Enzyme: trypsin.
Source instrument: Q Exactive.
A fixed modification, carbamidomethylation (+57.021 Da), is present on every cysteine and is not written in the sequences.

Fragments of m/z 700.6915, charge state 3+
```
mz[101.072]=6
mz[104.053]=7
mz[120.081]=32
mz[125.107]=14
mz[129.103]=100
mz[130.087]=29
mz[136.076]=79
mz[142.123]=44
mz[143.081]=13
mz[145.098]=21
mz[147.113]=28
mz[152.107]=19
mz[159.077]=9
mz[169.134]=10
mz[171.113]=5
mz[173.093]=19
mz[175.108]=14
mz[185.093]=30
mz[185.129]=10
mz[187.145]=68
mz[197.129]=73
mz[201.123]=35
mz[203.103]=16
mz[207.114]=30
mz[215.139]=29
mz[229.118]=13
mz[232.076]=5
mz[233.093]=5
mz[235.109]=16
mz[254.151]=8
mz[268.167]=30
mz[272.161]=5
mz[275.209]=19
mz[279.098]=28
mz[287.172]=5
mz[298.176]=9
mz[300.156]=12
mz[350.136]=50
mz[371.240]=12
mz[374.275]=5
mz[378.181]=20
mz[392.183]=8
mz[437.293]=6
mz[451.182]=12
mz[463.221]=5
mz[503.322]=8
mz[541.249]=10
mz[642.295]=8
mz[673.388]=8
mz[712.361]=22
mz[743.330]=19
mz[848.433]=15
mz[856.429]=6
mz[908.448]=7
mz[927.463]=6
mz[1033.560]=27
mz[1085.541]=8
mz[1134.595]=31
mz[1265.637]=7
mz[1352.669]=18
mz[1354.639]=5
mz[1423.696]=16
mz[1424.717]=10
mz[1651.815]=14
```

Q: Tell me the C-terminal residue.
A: Lysine (K).

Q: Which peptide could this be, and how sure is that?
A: LTAYDIASMTGKTEDEVKK (secure, 99%)

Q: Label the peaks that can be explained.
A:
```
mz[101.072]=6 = unassigned
mz[104.053]=7 = imm(M)
mz[120.081]=32 = unassigned
mz[125.107]=14 = unassigned
mz[129.103]=100 = y1-H2O
mz[130.087]=29 = y1-NH3
mz[136.076]=79 = imm(Y)
mz[142.123]=44 = unassigned
mz[143.081]=13 = unassigned
mz[145.098]=21 = internal-TA-CO
mz[147.113]=28 = y1
mz[152.107]=19 = unassigned
mz[159.077]=9 = internal-AS
mz[169.134]=10 = unassigned
mz[171.113]=5 = unassigned
mz[173.093]=19 = internal-TA
mz[175.108]=14 = unassigned
mz[185.093]=30 = unassigned
mz[185.129]=10 = internal-IA
mz[187.145]=68 = a2
mz[197.129]=73 = b2-H2O
mz[201.123]=35 = internal-DI-CO
mz[203.103]=16 = unassigned
mz[207.114]=30 = internal-AY-CO
mz[215.139]=29 = b2
mz[229.118]=13 = internal-DI
mz[232.076]=5 = unassigned
mz[233.093]=5 = internal-MT
mz[235.109]=16 = internal-AY
mz[254.151]=8 = internal-IAS-H2O
mz[268.167]=30 = b3-H2O
mz[272.161]=5 = internal-IAS
mz[275.209]=19 = y2
mz[279.098]=28 = internal-YD
mz[287.172]=5 = internal-TGK
mz[298.176]=9 = unassigned
mz[300.156]=12 = internal-DIA
mz[350.136]=50 = internal-AYD
mz[371.240]=12 = unassigned
mz[374.275]=5 = y3
mz[378.181]=20 = unassigned
mz[392.183]=8 = internal-YDI
mz[437.293]=6 = unassigned
mz[451.182]=12 = internal-TAYD
mz[463.221]=5 = internal-AYDI
mz[503.322]=8 = y4
mz[541.249]=10 = unassigned
mz[642.295]=8 = unassigned
mz[673.388]=8 = unassigned
mz[712.361]=22 = y13++
mz[743.330]=19 = unassigned
mz[848.433]=15 = y7
mz[856.429]=6 = unassigned
mz[908.448]=7 = unassigned
mz[927.463]=6 = unassigned
mz[1033.560]=27 = y9
mz[1085.541]=8 = unassigned
mz[1134.595]=31 = y10
mz[1265.637]=7 = y11
mz[1352.669]=18 = y12
mz[1354.639]=5 = unassigned
mz[1423.696]=16 = y13
mz[1424.717]=10 = unassigned
mz[1651.815]=14 = y15
```

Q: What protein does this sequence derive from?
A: Uncharacterized HTH-type transcriptional regulator YugG (yugG, A0A0B7GUB1, Treponema phagedenis), residues 17 to 35.